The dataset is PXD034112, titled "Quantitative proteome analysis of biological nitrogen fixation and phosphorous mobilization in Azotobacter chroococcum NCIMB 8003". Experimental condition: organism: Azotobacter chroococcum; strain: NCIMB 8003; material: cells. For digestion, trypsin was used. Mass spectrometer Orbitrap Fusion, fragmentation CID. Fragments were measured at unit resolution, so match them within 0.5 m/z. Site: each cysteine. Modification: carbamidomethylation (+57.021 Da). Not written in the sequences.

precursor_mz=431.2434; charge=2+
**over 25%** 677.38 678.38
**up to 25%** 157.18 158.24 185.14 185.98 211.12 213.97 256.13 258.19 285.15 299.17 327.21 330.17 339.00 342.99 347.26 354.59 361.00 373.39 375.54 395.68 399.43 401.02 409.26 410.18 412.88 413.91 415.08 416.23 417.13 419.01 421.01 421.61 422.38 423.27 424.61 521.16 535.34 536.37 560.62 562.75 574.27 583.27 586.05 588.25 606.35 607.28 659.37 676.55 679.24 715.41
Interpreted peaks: 535.34: y5+, 606.35: y6+, 677.38: y7+, 395.68: y8++, 185.14: b2+, 256.13: b3+, 327.21: b4+, 659.37: y7-H2O+, 410.18: b5-H2O+, 157.18: a2+, 299.17: a4+, 422.38: p-H2O++, 536.37: y5+ M+1, 607.28: y6+ M+1, 678.38: y7+ M+1
Top hit: ALAATSAEK, probability 99%
Monoisotopic mass: 860.4603 Da
Share of listed intensity explained: 77%
Precursor neutral mass: 860.472 Da